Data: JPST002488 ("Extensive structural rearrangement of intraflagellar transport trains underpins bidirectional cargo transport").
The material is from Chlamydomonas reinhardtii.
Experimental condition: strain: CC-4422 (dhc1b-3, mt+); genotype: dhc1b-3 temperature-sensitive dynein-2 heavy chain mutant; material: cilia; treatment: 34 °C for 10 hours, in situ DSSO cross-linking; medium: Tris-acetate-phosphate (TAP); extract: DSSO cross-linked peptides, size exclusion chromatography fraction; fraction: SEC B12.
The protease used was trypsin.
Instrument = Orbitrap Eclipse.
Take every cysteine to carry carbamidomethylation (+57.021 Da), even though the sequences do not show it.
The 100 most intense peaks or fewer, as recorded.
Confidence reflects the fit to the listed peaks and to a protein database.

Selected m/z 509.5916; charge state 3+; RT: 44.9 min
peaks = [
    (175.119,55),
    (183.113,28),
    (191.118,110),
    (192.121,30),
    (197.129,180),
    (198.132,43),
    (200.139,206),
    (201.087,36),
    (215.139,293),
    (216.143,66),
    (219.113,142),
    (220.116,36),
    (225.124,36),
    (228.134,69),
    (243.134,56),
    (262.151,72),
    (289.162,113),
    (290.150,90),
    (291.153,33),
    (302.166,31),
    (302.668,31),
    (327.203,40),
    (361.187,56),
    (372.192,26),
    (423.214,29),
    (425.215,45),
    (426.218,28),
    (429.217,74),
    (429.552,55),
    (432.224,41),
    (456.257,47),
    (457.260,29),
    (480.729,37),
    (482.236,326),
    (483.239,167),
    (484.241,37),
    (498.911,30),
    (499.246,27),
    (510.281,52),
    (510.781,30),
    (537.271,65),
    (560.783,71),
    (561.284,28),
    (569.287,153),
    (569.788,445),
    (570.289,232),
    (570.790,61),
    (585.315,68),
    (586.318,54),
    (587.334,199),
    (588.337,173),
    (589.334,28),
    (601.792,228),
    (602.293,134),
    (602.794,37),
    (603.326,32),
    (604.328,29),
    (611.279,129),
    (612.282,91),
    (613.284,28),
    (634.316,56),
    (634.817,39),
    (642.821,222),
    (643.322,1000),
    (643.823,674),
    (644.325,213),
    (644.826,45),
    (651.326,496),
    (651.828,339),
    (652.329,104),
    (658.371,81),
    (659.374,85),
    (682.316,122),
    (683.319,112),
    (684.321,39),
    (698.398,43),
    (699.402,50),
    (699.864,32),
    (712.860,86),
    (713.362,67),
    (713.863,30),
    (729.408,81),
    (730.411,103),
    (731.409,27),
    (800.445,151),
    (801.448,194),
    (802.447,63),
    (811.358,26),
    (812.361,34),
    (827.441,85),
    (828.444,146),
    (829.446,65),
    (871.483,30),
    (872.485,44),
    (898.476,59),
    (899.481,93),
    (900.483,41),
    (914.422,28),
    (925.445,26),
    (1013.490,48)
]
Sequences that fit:
1. EIFGRLEAEGYSR [very high, 99%]
Modifications: none
Chemical formula: C67H103N19O22
Error: +0.3 ppm
Matched intensity: 24%
Bonds covered: 10 of 12
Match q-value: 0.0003
Observed mass: 1525.753 Da
Peak assignments:
482.24: y4
215.14: a2
642.82: y11^2
483.24: y4 iso1
569.29: y10^2
611.28: y5
682.32: y6
612.28: y5 iso1
827.44: b7-18
429.22: b4-18
262.15: y2
585.32: b5-18
216.14: a2 iso1
898.48: b8-18
243.13: b2
175.12: y1
586.32: b5-18 iso1
456.26: GRLE internal
425.22: y3
698.40: b6-18
484.24: y4 iso2
225.12: b2-18
603.33: b5
302.17: b5^2
457.26: GRLE internal iso1
613.28: y5 iso2
426.22: y3 iso1
372.19: b3-18
811.36: y7